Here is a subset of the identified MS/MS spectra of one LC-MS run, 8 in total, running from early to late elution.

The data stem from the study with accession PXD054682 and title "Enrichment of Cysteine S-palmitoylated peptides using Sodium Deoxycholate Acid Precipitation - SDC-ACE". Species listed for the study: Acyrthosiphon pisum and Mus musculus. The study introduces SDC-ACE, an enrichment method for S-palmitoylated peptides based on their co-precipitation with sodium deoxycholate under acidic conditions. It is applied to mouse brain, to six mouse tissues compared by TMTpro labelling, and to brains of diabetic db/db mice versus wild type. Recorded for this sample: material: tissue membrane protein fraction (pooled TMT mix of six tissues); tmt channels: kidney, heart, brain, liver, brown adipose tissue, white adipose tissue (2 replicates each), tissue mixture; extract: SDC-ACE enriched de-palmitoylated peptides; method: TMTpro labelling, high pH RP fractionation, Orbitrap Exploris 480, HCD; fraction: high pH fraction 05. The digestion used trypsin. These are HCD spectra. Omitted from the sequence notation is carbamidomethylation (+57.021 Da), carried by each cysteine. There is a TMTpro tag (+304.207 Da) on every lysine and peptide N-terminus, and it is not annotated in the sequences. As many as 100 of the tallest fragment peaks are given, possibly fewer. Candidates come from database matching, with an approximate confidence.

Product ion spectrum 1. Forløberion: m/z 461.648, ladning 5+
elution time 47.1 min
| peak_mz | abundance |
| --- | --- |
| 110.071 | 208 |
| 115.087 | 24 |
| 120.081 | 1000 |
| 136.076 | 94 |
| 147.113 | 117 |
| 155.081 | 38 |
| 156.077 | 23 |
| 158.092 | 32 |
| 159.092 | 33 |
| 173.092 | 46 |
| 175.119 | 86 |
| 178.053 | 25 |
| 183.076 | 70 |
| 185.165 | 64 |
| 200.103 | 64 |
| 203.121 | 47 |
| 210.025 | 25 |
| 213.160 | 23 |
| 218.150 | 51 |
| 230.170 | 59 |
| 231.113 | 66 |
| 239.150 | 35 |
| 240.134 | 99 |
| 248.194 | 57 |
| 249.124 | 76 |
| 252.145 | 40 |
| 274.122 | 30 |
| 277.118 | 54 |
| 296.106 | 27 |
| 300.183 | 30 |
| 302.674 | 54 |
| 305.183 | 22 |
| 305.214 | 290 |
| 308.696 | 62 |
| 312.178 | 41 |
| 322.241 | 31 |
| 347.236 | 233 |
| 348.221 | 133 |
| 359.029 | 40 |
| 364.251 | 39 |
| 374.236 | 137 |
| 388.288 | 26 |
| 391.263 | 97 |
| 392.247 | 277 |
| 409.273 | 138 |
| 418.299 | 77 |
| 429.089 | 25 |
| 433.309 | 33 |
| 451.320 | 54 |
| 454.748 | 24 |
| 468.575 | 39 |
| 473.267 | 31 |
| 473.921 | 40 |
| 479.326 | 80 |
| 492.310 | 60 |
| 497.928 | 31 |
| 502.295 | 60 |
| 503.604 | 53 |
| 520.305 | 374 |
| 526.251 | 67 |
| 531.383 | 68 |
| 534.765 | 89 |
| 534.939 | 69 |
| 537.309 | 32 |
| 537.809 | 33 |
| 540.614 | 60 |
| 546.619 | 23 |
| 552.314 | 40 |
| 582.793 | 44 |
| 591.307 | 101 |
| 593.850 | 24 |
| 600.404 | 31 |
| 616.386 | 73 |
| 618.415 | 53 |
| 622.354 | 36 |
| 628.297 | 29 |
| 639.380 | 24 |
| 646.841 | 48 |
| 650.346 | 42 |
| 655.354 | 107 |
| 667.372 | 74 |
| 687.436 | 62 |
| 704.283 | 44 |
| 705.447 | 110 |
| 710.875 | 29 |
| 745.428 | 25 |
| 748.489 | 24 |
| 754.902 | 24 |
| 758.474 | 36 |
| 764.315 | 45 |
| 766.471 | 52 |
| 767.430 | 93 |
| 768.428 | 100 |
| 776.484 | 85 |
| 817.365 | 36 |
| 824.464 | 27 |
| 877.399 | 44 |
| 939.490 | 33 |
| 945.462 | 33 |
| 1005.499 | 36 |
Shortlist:
- SQFEAQKICYEHR (prob. 0.99)
Marked peaks: {"immonium H": 110.071, "immonium F": 120.081, "immonium Y": 136.076, "y1-NH3": 158.092, "y1": 175.119, "whole tag": 305.214, "y2": 312.178, "a1": 364.251, "b1": 392.247, "a2": 492.310, "b2-H2O": 502.295, "y9^3+": 503.604, "b2": 520.305, "y10^3+": 546.619, "a3": 639.380, "y7-NH3^2+": 646.841, "b3-NH3": 650.346, "y7^2+": 655.354, "b3": 667.372, "y8-NH3^2+": 710.875, "y9^2+": 754.902, "y5": 764.315, "y6": 877.399}

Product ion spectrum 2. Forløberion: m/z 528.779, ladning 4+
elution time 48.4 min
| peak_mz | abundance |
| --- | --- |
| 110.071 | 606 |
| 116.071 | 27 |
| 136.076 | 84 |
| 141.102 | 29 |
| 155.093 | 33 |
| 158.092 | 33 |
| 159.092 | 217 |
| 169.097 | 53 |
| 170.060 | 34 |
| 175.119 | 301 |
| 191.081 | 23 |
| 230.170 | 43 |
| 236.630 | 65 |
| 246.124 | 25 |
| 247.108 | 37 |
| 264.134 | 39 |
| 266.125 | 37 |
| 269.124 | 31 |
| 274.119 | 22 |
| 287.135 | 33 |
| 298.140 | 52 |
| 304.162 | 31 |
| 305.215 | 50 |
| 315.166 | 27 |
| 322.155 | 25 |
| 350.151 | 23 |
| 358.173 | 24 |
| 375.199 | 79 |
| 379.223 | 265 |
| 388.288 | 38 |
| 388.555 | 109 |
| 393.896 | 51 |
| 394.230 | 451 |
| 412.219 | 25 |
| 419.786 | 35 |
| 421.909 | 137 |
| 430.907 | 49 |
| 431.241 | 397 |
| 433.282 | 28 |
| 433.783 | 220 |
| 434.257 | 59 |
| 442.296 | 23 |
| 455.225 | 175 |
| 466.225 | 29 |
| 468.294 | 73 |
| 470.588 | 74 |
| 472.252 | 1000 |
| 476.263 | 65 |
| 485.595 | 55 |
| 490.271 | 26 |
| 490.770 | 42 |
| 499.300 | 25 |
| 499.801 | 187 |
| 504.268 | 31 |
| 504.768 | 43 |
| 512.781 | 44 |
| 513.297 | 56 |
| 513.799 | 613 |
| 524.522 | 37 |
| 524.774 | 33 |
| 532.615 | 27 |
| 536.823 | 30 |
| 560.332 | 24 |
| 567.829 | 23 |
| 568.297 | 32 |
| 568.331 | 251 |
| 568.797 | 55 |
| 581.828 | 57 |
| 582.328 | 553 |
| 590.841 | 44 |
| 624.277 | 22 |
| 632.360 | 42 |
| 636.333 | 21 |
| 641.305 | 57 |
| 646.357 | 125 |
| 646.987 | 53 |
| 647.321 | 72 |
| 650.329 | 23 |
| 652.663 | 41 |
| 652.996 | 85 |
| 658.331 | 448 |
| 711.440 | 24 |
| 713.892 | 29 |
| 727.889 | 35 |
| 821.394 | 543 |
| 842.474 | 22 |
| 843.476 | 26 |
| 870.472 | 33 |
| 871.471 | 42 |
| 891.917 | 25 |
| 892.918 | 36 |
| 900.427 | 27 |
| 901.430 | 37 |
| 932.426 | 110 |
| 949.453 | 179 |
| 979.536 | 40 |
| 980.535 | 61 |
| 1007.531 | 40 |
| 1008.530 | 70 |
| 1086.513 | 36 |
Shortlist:
- EKCHQYWPAER (prob. 0.99)
Marked peaks: {"immonium H": 110.071, "immonium Y": 136.076, "internal PA-CO": 141.102, "y1-NH3": 158.092, "immonium W": 159.092, "internal PA": 169.097, "y1": 175.119, "y4^2+": 236.630, "internal HQ": 266.125, "y2-NH3": 287.135, "internal PAE": 298.140, "y2": 304.162, "whole tag": 305.215, "internal YW-CO": 322.155, "internal YW": 350.151, "y3-NH3": 358.173, "y3": 375.199, "b4^3+": 388.555, "b5^3+": 431.241, "b2^2+": 433.783, "b1": 434.257, "y4-NH3": 455.225, "y7-H2O^2+": 466.225, "y4": 472.252, "b6^3+": 485.595, "b3^2+": 513.799, "precursor-NH3^4+": 524.522, "precursor-NH3^4+ isotope": 524.774, "b4^2+": 582.328, "y5-NH3": 641.305, "b5^2+": 646.357, "y5": 658.331, "b6^2+": 727.889, "y6": 821.394, "y7-NH3": 932.426, "y7": 949.453, "y8": 1086.513}

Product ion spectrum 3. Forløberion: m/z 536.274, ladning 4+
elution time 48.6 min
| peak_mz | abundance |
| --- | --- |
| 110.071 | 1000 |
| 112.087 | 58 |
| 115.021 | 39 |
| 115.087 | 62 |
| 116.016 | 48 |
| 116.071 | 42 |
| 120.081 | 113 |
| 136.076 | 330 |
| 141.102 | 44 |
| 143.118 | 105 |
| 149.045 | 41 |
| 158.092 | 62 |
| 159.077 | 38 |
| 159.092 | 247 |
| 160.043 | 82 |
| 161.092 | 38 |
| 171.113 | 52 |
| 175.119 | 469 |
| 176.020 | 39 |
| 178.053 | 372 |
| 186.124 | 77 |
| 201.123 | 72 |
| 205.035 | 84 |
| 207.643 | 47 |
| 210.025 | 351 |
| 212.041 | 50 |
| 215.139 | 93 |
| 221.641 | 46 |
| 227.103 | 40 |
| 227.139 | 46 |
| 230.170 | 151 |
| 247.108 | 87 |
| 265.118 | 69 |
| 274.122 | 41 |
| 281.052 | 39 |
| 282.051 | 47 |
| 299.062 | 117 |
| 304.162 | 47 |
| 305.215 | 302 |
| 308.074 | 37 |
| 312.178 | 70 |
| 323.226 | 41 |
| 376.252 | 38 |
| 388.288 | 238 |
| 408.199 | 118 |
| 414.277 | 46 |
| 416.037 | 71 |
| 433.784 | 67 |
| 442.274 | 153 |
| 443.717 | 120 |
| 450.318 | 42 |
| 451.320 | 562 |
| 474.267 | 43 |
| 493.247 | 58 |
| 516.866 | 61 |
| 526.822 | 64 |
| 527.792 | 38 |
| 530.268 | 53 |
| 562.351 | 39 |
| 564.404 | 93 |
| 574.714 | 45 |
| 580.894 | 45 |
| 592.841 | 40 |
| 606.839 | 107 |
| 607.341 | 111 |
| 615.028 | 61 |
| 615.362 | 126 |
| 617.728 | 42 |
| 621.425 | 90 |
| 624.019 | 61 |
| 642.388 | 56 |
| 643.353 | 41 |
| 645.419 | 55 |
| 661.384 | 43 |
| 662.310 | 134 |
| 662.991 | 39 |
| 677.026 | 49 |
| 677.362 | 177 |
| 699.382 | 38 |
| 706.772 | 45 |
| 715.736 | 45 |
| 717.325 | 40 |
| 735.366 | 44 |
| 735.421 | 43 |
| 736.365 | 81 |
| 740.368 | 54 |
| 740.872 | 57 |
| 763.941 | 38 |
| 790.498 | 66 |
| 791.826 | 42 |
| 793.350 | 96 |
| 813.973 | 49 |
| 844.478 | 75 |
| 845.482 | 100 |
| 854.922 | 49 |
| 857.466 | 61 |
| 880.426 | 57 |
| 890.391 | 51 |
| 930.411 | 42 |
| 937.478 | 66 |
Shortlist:
- EKWCHMTQEER (prob. 0.99)
Marked peaks: {"immonium H": 110.071, "immonium R-NH3": 112.087, "y1-NH3": 158.092, "immonium W": 159.092, "y1": 175.119, "y2": 304.162, "whole tag": 305.215, "b2^2+": 433.784, "b3^2+": 526.822, "b4^2+": 606.839, "b4^2+ isotope": 607.341, "y5": 662.310, "y6": 793.350, "y10^2+": 854.922, "y7": 930.411}

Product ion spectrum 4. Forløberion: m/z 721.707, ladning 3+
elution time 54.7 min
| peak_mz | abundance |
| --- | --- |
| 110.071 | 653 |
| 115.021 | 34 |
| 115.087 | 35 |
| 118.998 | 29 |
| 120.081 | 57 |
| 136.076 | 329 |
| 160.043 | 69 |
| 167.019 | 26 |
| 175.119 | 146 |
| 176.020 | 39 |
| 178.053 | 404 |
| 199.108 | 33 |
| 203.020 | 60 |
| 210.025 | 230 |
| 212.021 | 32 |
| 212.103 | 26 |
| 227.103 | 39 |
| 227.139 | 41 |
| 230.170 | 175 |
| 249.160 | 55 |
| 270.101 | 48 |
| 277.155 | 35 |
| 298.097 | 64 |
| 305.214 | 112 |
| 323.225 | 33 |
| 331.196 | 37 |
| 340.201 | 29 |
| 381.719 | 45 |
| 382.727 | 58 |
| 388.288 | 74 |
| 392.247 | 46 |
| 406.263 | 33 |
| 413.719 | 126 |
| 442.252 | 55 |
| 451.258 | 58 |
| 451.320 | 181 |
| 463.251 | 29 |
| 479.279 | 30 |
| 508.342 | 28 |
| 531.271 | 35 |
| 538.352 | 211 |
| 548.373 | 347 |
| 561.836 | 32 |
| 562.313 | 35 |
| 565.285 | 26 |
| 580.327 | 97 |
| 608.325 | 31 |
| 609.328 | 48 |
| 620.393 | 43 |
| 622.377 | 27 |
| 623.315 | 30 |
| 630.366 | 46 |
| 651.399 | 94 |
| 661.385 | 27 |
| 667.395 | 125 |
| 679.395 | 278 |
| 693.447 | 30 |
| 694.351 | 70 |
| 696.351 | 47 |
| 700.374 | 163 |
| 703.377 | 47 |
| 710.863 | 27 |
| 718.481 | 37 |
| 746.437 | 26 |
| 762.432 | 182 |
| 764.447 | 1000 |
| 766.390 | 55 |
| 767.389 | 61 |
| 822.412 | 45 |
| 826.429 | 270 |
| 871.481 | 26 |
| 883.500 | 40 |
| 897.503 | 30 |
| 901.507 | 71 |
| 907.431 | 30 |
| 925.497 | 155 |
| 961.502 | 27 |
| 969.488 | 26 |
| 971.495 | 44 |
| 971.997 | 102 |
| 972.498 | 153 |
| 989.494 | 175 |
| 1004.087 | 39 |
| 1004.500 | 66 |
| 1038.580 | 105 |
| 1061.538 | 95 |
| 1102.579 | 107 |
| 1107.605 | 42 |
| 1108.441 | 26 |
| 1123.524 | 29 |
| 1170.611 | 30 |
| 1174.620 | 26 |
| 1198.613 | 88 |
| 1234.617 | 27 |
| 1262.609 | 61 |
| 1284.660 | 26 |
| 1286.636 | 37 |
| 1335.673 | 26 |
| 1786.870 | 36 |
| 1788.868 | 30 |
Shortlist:
- SSTVM(+15.99)YICHPESK (prob. 0.99)
Marked peaks: {"immonium H": 110.071, "immonium Y": 136.076, "internal PE-CO": 199.108, "internal PE": 227.103, "internal YI-CO": 249.160, "internal CH-CO": 270.101, "internal YI": 277.155, "internal CH": 298.097, "whole tag": 305.214, "y4^2+": 382.727, "b1": 392.247, "y5-H2O^2+": 442.252, "y5^2+": 451.258, "y1": 451.320, "b2": 479.279, "y6^2+": 531.271, "y2": 538.352, "b3-H2O": 562.313, "b3": 580.327, "a4": 651.399, "b4-H2O": 661.385, "y3": 667.395, "b4": 679.395, "precursor-CH4SO^3+": 700.374, "y4-H2O": 746.437, "b5-CH4SO": 762.432, "y4": 764.447, "b5": 826.429, "y5-H2O": 883.500, "y5": 901.507, "b6-CH4SO": 925.497, "a6": 961.502, "b6": 989.494, "b7-CH4SO": 1038.580, "y6": 1061.538, "b7": 1102.579, "y7": 1174.620, "b8-CH4SO": 1198.613, "a8": 1234.617, "b8": 1262.609, "b9-CH4SO": 1335.673}

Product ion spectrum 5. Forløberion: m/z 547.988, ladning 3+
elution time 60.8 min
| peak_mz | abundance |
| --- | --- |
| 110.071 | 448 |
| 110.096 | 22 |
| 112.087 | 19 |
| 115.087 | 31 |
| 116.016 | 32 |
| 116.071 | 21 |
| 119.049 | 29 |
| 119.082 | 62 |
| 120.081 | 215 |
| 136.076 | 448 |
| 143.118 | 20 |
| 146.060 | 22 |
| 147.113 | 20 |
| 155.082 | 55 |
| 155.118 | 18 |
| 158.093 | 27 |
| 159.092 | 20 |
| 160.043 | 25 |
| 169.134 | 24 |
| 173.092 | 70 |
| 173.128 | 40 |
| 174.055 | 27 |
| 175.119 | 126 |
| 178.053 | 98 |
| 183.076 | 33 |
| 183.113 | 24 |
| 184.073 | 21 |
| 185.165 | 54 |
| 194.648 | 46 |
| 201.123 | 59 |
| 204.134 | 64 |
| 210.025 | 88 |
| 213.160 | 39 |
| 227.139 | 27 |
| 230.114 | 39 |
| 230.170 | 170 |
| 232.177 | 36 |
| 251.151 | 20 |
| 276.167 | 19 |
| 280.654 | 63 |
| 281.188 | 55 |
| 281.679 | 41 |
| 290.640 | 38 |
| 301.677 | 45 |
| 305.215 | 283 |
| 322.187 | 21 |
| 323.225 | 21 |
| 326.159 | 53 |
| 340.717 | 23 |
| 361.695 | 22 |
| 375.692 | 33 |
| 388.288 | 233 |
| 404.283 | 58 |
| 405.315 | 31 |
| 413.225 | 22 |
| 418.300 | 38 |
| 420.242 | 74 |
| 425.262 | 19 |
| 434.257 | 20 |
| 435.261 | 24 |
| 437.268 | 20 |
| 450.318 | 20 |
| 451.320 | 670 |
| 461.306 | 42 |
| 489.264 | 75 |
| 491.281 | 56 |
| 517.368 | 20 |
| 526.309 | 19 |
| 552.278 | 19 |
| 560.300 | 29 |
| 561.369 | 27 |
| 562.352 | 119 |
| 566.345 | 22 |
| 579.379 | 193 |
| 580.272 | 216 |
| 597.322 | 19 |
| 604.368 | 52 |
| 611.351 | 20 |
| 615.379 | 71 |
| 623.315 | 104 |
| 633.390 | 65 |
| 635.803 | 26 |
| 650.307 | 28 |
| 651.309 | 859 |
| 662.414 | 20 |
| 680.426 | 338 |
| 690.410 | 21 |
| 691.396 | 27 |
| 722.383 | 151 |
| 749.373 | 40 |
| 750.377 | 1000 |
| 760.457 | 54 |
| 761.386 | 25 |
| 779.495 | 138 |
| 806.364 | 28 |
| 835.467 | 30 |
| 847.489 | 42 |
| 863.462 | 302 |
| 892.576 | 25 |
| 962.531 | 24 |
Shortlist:
- DCAVIVTQK (prob. 0.99)
Marked peaks: {"internal VT-CO": 173.128, "internal VT-H2O": 183.113, "internal VI-CO": 185.165, "internal VT": 201.123, "internal VI": 213.160, "internal TQ": 230.114, "y2-NH3^2+": 281.679, "whole tag": 305.215, "y3^2+": 340.717, "b1": 420.242, "y1": 451.320, "a2": 552.278, "y2-H2O": 561.369, "y2-NH3": 562.352, "y2": 579.379, "b2": 580.272, "a3": 623.315, "b3": 651.309, "y3-H2O": 662.414, "y3": 680.426, "a4": 722.383, "b4": 750.377, "y4": 779.495, "a5": 835.467, "b5": 863.462, "y5": 892.576, "b6": 962.531}

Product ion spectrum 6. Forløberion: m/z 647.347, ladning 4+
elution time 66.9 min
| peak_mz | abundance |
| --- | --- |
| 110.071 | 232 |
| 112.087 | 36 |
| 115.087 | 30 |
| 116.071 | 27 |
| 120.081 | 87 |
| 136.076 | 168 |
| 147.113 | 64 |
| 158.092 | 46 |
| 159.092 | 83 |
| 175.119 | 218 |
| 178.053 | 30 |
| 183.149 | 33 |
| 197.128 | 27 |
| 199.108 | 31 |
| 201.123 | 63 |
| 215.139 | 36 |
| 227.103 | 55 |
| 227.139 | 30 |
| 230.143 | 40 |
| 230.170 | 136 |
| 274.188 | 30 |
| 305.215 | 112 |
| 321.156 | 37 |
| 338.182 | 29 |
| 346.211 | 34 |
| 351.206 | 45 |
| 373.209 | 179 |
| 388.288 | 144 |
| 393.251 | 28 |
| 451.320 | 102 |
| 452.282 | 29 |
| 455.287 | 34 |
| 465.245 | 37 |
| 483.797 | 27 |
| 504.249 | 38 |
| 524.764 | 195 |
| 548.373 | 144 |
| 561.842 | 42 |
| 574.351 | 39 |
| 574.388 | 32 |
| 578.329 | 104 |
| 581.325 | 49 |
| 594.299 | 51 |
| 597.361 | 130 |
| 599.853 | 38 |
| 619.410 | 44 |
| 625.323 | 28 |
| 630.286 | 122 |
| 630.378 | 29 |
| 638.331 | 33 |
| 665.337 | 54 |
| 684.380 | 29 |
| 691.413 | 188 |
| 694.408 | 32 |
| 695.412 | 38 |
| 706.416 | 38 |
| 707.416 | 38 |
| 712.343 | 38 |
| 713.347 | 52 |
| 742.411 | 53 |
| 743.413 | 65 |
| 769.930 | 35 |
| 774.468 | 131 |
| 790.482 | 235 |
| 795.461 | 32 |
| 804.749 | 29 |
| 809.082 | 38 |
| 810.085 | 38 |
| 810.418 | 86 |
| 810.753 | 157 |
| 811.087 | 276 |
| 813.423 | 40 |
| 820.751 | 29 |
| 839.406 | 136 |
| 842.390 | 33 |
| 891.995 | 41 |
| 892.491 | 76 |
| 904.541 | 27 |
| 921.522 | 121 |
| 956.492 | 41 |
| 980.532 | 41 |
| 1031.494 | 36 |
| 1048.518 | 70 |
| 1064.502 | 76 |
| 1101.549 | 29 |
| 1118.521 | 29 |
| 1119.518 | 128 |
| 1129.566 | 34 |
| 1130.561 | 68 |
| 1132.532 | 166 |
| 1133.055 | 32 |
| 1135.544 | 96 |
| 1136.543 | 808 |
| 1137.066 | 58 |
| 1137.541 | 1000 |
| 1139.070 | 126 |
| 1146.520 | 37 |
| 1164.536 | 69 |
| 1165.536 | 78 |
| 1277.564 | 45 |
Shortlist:
- GKDGVGAVMDSMELERQR (prob. 0.90)
Marked peaks: {"immonium R-NH3": 112.087, "y1-NH3": 158.092, "y1": 175.119, "y3^2+": 230.143, "whole tag": 305.215, "y5^2+": 351.206, "b3^2+": 455.287, "b4^2+": 483.797, "y8^2+": 524.764, "b6^2+": 561.842, "b7^2+": 597.361, "y5-NH3": 684.380, "b10^2+": 769.930, "b17^3+": 804.749, "y6-NH3": 813.423, "y15^2+": 839.406, "y8-NH3": 1031.494, "y8": 1048.518, "y9-NH3": 1146.520, "y10-NH3": 1277.564}

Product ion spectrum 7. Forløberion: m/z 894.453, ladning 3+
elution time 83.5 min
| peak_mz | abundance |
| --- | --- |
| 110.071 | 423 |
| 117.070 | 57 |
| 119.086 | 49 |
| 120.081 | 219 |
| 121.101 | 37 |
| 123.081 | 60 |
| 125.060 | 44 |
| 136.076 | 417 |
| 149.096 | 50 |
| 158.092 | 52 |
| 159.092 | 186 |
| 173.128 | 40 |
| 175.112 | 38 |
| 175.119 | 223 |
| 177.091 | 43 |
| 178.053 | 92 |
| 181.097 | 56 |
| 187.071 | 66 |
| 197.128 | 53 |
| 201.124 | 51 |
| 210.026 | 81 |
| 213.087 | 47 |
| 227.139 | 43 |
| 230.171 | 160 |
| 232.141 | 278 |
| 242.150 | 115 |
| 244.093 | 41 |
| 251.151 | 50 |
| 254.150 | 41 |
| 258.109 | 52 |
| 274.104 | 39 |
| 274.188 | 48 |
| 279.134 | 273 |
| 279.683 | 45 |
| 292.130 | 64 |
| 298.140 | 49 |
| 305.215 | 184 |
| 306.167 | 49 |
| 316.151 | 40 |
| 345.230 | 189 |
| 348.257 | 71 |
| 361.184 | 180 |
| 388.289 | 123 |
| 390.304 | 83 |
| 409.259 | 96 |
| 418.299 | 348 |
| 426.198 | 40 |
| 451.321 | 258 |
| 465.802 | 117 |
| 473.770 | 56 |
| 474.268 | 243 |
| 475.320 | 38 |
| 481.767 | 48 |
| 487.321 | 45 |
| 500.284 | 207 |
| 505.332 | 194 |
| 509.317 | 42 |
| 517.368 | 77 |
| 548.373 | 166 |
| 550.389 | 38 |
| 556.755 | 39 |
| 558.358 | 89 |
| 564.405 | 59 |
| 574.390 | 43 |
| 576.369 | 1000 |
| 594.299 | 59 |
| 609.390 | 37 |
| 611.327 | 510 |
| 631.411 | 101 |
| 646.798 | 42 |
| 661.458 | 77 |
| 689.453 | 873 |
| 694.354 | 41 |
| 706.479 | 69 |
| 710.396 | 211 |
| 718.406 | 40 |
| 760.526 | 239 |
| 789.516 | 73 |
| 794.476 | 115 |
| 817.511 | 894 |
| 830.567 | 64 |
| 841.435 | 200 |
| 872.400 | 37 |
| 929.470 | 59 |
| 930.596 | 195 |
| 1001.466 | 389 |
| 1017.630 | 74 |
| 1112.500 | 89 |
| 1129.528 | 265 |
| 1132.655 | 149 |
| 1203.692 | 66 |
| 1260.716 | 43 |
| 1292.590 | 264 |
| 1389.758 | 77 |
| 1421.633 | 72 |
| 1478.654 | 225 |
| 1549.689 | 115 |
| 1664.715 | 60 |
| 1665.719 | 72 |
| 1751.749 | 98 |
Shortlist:
- ISALQLSDAGEYQCMVHLEGR (prob. 0.99)
Marked peaks: {"immonium H": 110.071, "immonium Y": 136.076, "y1-NH3": 158.092, "internal LS-CO": 173.128, "y1": 175.119, "y3^2+": 181.097, "internal DA": 187.071, "internal LS": 201.124, "y2": 232.141, "internal LQ": 242.150, "internal DAG": 244.093, "internal HL": 251.151, "internal AGE": 258.109, "internal SDA": 274.104, "internal YQ": 292.130, "internal LSD-H2O": 298.140, "whole tag": 305.215, "y5^2+": 306.167, "internal LSD": 316.151, "y3": 361.184, "a1": 390.304, "b1": 418.299, "y4": 474.268, "b2-H2O": 487.321, "b2": 505.332, "a3": 548.373, "y9-NH3^2+": 556.755, "b3-H2O": 558.358, "b3": 576.369, "y5-NH3": 594.299, "y5": 611.327, "y10^2+": 646.798, "a4": 661.458, "b4": 689.453, "y6": 710.396, "a5": 789.516, "b5": 817.511, "y7": 841.435, "b6": 930.596, "y8": 1001.466, "b7": 1017.630, "y9-NH3": 1112.500, "y9": 1129.528, "b8": 1132.655, "b9": 1203.692, "b10": 1260.716, "y10": 1292.590, "b11": 1389.758, "y11": 1421.633, "y12": 1478.654, "y13": 1549.689, "y14": 1664.715, "y14 isotope": 1665.719, "y15": 1751.749}

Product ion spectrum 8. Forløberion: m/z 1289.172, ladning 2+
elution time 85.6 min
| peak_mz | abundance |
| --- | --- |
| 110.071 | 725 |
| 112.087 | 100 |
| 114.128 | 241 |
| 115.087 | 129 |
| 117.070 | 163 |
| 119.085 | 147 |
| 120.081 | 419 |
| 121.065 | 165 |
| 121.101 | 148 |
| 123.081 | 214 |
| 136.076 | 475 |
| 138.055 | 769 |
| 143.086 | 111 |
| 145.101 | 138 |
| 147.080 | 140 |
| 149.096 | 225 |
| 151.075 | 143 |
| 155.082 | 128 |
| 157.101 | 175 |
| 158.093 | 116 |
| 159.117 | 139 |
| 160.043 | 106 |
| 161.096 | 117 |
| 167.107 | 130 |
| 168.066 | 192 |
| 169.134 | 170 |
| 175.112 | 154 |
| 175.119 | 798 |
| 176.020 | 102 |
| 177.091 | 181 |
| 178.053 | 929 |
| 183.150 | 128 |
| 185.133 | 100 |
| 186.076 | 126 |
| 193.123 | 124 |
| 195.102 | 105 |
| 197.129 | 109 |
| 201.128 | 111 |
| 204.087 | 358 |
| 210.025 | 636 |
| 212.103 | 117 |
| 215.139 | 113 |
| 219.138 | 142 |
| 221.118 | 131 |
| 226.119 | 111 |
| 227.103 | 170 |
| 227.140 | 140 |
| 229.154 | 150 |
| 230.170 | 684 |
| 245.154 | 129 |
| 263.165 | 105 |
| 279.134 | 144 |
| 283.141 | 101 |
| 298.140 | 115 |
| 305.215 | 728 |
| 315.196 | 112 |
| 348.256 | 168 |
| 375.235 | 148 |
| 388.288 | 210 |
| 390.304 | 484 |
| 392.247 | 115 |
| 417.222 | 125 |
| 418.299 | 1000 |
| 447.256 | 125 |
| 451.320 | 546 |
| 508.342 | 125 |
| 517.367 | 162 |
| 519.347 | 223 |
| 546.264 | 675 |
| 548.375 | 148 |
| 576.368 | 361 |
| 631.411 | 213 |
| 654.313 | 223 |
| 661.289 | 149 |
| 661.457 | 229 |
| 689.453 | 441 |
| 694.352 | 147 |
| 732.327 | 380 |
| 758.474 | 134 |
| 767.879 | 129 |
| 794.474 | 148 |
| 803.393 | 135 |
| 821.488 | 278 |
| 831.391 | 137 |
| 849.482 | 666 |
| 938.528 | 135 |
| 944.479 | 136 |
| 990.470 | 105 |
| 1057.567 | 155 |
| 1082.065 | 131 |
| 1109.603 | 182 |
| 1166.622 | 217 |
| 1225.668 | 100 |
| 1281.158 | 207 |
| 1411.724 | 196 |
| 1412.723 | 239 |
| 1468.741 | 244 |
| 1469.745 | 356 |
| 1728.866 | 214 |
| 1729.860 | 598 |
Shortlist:
- ITGLCPYGPQEILVADEQNR (prob. 0.99)
Marked peaks: {"immonium R-NH3": 112.087, "immonium Y": 136.076, "y1-NH3": 158.093, "y1": 175.119, "internal GPQ": 283.141, "whole tag": 305.215, "a1": 390.304, "y3": 417.222, "b1": 418.299, "b2": 519.347, "y4": 546.264, "a3": 548.375, "b3": 576.368, "y5": 661.289, "a4": 661.457, "b4": 689.453, "y6": 732.327, "a5": 821.488, "y7": 831.391, "b5": 849.482, "y8": 944.479, "y9": 1057.567, "b7": 1109.603, "b8": 1166.622, "y12": 1411.724, "y12 isotope": 1412.723, "y13": 1468.741, "y13 isotope": 1469.745, "y15": 1728.866}